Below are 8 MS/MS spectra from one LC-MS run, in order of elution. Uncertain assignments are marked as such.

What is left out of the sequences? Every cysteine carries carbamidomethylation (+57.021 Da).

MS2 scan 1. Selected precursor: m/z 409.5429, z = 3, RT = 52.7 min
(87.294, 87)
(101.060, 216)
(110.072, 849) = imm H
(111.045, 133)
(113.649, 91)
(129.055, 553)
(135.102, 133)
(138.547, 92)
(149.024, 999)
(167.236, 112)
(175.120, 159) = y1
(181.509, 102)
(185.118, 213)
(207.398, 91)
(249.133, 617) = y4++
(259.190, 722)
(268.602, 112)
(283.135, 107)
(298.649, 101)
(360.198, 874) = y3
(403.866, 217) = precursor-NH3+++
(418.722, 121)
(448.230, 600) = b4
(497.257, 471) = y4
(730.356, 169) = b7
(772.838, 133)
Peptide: RAYGPGQHGQR
Reliability: 90%
Alternative assignments: -
Calculated monoisotopic mass: 1225.6065 Da | Matched intensity: 49% | Bonds covered: 4 of 10 | Protein's organism: Helicobacter pylori

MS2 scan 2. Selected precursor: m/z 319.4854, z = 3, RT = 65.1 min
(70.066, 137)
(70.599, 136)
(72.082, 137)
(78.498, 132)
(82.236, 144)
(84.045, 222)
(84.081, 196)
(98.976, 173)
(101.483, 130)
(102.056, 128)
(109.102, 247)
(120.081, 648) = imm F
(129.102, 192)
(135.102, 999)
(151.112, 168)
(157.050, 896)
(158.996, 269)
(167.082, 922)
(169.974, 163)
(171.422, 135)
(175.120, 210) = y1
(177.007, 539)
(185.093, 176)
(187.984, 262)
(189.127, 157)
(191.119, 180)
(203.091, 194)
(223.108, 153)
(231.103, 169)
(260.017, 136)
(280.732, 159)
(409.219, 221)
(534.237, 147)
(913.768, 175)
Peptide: NFAMGFNR
Reliability: 60%
Alternative assignments: -

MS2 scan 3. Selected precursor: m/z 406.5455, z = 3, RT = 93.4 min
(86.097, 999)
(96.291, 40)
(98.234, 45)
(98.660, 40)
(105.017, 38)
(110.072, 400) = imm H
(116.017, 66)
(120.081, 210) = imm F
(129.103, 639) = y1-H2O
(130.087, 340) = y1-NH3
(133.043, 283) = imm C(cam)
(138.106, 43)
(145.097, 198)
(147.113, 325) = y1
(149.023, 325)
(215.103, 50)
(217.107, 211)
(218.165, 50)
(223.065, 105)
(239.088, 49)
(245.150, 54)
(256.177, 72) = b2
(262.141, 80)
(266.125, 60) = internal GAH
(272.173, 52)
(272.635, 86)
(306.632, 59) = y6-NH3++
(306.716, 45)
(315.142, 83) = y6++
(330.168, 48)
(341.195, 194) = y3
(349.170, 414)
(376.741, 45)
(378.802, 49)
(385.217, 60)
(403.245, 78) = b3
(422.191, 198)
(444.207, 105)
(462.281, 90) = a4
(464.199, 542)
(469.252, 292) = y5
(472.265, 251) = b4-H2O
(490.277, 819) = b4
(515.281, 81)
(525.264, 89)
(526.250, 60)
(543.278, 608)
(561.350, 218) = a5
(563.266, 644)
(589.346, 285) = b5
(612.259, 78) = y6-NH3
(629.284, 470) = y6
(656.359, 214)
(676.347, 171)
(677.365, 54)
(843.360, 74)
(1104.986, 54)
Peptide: RVFSVCGAHGK
Reliability: 99%
Alternative assignments: -
Calculated monoisotopic mass: 1216.6135 Da | Matched intensity: 46% | Bonds covered: 7 of 10 | Protein's organism: Helicobacter pylori
Likely also present: KADEVIVDSDK (3+, m/z 406.88): y2 262.141, y3 349.170, b4 444.207, y4 464.199, b5 543.278, y5 563.266, b6 656.359

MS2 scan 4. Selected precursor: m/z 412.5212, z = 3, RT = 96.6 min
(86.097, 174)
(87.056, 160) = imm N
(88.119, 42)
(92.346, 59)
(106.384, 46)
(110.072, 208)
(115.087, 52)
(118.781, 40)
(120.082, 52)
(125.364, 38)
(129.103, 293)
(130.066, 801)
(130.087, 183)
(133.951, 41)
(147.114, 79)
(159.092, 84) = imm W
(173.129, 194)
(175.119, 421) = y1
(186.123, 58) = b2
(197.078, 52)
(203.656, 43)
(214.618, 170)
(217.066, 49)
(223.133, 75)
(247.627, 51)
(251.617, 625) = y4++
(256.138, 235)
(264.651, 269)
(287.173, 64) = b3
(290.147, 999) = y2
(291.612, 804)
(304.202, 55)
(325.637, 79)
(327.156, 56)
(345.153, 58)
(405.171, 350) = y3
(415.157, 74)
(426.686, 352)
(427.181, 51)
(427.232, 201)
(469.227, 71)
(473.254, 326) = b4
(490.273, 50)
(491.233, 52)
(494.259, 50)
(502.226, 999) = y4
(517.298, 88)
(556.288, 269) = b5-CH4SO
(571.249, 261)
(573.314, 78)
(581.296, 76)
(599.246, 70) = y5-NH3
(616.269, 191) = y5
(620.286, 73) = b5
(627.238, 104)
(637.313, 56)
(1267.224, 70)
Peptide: KGTWM[+15.9949]NPDDR
Reliability: 99%
Alternative assignments: -
Calculated monoisotopic mass: 1234.5401 Da | Matched intensity: 44% | Bonds covered: 8 of 9

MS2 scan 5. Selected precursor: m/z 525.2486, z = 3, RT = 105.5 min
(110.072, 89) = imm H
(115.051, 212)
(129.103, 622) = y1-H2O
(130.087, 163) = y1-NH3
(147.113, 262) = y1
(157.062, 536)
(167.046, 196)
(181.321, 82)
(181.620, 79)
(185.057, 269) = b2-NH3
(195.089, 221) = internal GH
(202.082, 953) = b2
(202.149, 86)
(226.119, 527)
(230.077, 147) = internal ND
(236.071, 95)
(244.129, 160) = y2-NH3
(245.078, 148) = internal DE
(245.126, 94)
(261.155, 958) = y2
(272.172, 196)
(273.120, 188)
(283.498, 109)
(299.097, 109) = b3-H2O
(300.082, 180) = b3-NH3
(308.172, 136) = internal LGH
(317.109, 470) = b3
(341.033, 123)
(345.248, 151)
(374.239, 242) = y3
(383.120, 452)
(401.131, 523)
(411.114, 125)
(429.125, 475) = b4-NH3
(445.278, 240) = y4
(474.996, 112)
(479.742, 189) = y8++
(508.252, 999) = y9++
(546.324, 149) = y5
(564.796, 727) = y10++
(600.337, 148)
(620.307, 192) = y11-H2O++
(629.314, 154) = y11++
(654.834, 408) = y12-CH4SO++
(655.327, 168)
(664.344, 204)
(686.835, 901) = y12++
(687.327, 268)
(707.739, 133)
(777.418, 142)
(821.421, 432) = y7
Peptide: SNDELGHM[+15.9949]QTAINK
Reliability: 99%
Alternative assignments: -
Calculated monoisotopic mass: 1572.7202 Da | Matched intensity: 67% | Bonds covered: 11 of 13 | Protein's organism: Helicobacter pylori

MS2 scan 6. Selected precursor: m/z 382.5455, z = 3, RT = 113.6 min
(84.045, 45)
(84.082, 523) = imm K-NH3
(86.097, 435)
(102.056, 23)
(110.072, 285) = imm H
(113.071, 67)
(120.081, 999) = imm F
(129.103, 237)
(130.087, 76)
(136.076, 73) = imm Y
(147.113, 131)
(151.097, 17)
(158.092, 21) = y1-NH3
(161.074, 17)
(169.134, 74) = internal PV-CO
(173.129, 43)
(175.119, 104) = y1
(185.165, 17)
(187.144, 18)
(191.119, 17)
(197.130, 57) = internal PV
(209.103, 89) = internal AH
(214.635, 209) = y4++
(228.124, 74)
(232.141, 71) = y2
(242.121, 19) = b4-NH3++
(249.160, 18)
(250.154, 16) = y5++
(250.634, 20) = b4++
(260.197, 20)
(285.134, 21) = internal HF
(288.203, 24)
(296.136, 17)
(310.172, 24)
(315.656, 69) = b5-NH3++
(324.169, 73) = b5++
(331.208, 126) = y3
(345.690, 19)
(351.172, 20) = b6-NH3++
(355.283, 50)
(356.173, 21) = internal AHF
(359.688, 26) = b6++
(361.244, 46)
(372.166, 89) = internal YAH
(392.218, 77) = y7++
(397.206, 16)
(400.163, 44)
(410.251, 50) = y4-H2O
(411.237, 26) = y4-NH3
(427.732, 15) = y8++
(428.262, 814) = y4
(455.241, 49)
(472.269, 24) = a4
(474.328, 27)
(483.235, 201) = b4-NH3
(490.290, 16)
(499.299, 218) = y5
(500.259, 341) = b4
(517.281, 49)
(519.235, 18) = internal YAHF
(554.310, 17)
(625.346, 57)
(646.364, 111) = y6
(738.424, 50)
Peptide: KYAHFAPVGR
Reliability: 99%
Alternative assignments: -
Calculated monoisotopic mass: 1144.6142 Da | Matched intensity: 74% | Bonds covered: 8 of 9 | Protein's organism: Helicobacter pylori

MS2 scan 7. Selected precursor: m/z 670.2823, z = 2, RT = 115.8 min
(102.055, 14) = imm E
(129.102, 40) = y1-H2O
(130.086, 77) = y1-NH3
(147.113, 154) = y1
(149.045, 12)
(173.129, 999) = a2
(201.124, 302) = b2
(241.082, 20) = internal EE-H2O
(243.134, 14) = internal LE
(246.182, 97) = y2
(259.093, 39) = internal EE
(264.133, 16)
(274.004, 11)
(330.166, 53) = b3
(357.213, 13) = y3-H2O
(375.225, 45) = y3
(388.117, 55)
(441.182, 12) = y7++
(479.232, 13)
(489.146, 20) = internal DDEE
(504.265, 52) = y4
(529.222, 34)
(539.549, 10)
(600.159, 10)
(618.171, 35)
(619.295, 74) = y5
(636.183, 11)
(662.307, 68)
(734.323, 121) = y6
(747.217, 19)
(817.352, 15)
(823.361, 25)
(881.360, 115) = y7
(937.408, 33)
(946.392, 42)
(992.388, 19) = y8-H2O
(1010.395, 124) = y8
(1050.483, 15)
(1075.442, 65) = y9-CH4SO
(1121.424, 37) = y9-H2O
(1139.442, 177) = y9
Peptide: SLEEM[+15.9949]DDEEVK
Reliability: 99%
Alternative assignments: -
Calculated monoisotopic mass: 1338.5497 Da | Matched intensity: 86% | Bonds covered: 9 of 10 | Protein's organism: Helicobacter pylori

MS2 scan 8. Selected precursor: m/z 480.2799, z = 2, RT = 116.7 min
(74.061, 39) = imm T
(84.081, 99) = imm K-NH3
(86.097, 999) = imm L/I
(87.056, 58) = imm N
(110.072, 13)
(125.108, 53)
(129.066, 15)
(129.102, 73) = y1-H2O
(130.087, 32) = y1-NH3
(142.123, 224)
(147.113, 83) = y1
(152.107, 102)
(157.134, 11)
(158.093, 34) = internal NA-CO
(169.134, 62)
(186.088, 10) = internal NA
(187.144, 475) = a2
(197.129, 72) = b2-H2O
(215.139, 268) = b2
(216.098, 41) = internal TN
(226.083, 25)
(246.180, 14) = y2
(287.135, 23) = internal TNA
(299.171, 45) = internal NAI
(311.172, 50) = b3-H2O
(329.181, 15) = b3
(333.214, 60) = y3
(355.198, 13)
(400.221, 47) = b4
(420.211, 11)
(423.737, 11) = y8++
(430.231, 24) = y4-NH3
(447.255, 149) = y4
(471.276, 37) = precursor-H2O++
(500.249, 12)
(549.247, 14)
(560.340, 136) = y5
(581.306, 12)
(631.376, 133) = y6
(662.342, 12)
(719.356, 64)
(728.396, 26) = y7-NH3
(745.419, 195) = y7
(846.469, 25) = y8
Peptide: LTNAINSVK
Reliability: 99%
Alternative assignments: -
Calculated monoisotopic mass: 958.5447 Da | Matched intensity: 84% | Bonds covered: 8 of 8 | Protein's organism: Helicobacter pylori

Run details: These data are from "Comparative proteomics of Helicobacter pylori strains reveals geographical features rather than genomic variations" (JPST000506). The study profiles the whole proteomes of 7 Helicobacter pylori strains by LC-MS/MS. It searches the data against a non-redundant tryptic peptide database built from 52 sequenced H. pylori genomes, so that strains without a sequenced genome can also be analysed. Strains are clustered by proteome profile and compared with genome-based clustering, and phosphorylation sites are identified. Sample details: organism: Helicobacter pylori. Proteolysis was carried out with trypsin.